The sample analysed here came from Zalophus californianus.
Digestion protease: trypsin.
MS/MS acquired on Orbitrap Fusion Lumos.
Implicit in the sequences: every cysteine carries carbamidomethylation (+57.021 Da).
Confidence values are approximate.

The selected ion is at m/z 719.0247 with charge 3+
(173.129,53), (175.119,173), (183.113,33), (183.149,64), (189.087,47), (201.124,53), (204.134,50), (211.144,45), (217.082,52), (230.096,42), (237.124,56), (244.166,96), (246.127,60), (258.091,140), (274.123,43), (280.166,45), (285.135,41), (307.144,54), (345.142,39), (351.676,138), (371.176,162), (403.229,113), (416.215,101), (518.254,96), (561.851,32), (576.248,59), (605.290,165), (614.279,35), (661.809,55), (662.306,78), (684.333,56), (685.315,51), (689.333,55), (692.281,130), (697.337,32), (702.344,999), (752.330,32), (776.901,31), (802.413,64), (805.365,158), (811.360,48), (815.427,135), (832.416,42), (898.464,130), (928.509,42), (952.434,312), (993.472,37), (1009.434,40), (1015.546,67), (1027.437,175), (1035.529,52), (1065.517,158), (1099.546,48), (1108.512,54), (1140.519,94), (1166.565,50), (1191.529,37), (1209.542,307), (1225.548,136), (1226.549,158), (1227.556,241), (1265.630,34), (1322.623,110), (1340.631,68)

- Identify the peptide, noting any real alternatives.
  SEQLTDHSEISLLPSDIDR
Certainty: near certain

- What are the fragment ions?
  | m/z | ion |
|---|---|
| 175.119 | y1 |
| 403.229 | y3 |
| 518.254 | y4 |
| 605.290 | y5 |
| 702.344 | y6 |
| 351.676 | y6 2+ |
| 815.427 | y7 |
| 928.509 | y8 |
| 1015.546 | y9 |
| 217.082 | b2 |
| 345.142 | b3 |
| 811.360 | b7 |
| 1027.437 | b9 |
| 1140.519 | b10 |
| 1227.556 | b11 |
| 614.279 | b11 2+ |
| 1340.631 | b12 |
| 684.333 | y6-H2O |
| 685.315 | y6-NH3 |
| 1209.542 | b11-H2O |
| 1322.623 | b12-H2O |
| 661.809 | b12-H2O 2+ |
| 662.306 | b12-NH3 2+ |
| 189.087 | a2 |
| 173.129 | internal IS-CO |
| 183.113 | internal IS-H2O |
| 183.149 | internal LP-CO |
| 201.124 | internal IS |
| 211.144 | internal LP |
Likely co-fragmented peptide: SAMSVQSSLVMHPIYAYGSK (3+, m/z 719.36): y8 898.464, y9 1035.529, y10 1166.565, y11 1265.630